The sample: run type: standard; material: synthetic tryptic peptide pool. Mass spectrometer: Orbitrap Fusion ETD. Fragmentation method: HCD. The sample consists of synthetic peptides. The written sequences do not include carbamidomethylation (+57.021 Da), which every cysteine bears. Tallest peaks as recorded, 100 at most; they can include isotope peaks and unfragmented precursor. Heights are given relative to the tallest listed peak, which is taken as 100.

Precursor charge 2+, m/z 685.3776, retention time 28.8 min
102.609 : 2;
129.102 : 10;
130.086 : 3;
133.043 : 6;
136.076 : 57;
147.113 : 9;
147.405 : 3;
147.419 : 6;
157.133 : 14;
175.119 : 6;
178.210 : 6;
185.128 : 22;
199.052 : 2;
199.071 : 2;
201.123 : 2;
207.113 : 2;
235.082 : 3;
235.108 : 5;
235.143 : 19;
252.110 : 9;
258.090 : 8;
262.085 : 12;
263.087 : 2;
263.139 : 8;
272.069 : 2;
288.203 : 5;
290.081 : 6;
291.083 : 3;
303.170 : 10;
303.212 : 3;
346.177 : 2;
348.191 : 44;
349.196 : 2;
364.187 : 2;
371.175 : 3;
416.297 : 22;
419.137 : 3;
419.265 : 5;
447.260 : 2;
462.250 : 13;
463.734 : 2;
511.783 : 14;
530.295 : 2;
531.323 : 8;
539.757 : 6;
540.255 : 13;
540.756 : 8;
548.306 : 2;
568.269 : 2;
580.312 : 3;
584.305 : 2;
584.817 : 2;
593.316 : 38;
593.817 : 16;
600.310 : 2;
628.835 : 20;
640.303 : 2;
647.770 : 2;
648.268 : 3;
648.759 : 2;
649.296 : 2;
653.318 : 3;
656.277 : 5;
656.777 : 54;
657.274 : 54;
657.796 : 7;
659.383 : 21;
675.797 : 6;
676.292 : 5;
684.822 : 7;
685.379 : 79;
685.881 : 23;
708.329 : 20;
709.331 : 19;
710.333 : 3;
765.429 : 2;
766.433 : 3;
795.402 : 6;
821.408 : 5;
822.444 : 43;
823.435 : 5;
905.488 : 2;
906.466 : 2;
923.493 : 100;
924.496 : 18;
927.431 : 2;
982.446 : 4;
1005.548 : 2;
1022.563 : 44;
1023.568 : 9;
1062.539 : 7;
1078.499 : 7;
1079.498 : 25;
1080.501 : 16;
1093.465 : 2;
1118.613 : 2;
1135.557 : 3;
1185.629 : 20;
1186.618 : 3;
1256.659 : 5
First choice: LAYVTYQDIRK (almost certain, 99%)
PTMs: none | Matched intensity: 64% | Bond coverage: 10 of 10 | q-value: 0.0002 | Precursor neutral mass: 1368.741 Da
Interpreted peaks:
* 129.10 = y1-H2O
* 130.09 = y1-NH3
* 136.08 = immonium Y
* 147.11 = y1
* 157.13 = a2
* 185.13 = b2
* 201.12 = internal VT
* 207.11 = internal AY-CO
* 235.11 = internal AY
* 235.14 = internal YV-CO
* 263.14 = internal YV
* 303.21 = y2
* 346.18 = internal YVT-H2O
* 348.19 = b3
* 349.20 = b3 M+1
* 364.19 = internal YVT
* 416.30 = y3
* 419.27 = a4
* 447.26 = b4
* 462.25 = y7++
* 511.78 = y8++
* 530.30 = b5-H2O
* 531.32 = y4
* 548.31 = b5
* 584.31 = y9-H2O++
* 584.82 = y9-H2O++ M+1
* 593.32 = y9++
* 593.82 = y9++ M+1
* 628.84 = y10++
* 659.38 = y5
* 685.38 = precursor++
* 685.88 = precursor++ M+1
* 822.44 = y6
* 823.44 = y6 M+1
* 905.49 = y7-H2O
* 906.47 = y7-NH3
* 923.49 = y7
* 924.50 = y7 M+1
* 1022.56 = y8
* 1023.57 = y8 M+1
* 1185.63 = y9
* 1186.62 = y9 M+1
* 1256.66 = y10